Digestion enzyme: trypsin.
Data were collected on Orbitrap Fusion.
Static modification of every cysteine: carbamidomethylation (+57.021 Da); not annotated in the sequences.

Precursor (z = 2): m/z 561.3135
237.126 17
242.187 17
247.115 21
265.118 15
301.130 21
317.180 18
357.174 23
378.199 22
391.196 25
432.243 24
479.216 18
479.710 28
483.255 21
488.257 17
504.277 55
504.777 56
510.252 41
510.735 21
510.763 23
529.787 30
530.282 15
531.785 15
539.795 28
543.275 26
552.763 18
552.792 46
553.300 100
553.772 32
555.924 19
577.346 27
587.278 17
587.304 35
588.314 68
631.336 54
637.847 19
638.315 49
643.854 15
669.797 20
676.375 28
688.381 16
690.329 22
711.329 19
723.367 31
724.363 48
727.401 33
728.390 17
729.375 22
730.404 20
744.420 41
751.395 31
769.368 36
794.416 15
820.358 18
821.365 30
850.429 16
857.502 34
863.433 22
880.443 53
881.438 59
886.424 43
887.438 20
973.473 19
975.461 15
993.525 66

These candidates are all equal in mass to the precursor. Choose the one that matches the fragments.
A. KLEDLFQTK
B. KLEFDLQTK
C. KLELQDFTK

KLELQDFTK, listed as C. Compare the matched b and y ions: 5 for A, 5 for B and 8 for C.

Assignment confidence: very high, 99%
Explained peaks:
b2+	242.187
y4-NH3++	247.115
int. LQD	357.174
y3-NH3+	378.199
b8++	488.257
y4+	510.252
p-NH3++	552.792
y5+	638.315
b6+	727.401
y6+	751.395
y7+	880.443
y8+	993.525